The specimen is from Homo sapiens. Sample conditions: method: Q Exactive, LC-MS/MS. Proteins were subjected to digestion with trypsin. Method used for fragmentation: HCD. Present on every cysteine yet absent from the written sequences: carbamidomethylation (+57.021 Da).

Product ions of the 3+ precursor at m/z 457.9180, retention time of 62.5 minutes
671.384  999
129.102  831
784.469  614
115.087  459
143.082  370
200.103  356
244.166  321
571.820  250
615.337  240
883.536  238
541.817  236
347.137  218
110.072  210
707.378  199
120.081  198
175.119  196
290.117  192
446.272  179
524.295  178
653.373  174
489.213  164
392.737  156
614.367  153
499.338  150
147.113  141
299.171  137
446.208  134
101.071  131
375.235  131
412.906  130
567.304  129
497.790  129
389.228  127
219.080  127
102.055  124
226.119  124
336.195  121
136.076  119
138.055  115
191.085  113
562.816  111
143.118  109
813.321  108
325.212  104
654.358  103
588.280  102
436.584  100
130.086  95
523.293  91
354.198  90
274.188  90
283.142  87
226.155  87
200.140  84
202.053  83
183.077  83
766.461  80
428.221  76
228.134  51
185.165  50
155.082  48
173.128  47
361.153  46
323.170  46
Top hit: AAM(ox)AQVIGDRVPK
Est. probability: 99%
Chemical formula: C58H102N18O18S; Explained intensity: 69%; Cleavages seen: 10 of 12; Source protein: N-acylethanolamine-hydrolyzing acid amidase (NAAA, Q02083); Organism: Homo sapiens
Ion assignments:
101.071,imm(Q)
115.087,a2
129.102,y1-H2O
130.086,y1-NH3
143.082,b2
147.113,y1
191.085,int(AM(ox)-CO)
200.103,int(AQ)
200.140,int(QV-CO)
219.080,int(AM(ox))
226.119,b3-CH4SO
226.155,y2-H2O
228.134,int(QV)
244.166,y2
290.117,b3
299.171,y5-NH3++
336.195,y6++
347.137,int(M(ox)AQ)
361.153,b4
392.737,y7++
436.584,precursor-CH4SO+++
446.208,int(M(ox)AQV)
489.213,b5
497.790,y9-NH3++
499.338,y4
541.817,y10++
588.280,b6
614.367,y5
615.337,y11++
653.373,y6-H2O
654.358,y6-NH3
671.384,y6
766.461,y7-H2O
784.469,y7
883.536,y8